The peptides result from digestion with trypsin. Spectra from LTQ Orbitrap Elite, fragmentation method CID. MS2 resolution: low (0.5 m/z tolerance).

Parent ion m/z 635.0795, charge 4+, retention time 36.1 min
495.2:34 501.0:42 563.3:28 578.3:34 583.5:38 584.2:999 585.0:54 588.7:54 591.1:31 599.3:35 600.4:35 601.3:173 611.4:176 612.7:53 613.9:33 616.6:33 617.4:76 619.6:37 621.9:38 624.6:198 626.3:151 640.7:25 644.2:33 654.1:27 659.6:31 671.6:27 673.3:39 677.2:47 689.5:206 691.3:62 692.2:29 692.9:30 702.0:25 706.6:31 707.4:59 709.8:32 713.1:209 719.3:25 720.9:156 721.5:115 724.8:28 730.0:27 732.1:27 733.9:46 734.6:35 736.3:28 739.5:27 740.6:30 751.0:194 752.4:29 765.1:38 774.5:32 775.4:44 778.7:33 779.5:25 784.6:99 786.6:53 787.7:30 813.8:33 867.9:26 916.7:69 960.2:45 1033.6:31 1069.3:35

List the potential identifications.
VSTLAFSPYAFETDSDYKIVKR
How sure: 99%

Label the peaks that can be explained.
584.2 is b11-18^2, 601.3 is b6-18, 611.4 is y15^3, 626.3 is y5-17, 689.5 is y17^3, 713.1 is y18^3, 751.0 is y12^2 or y19^3, 784.6 is y20^3

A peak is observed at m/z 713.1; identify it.
Ion: y18^3. m/z: 713.1. Corresponds to the last 18 residues (AFSPYAFETDSDYKIVKR), charge 3+.

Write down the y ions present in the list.
y15, y17, y18 and y20.

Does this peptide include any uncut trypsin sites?
After K18 and K21; 2 in total.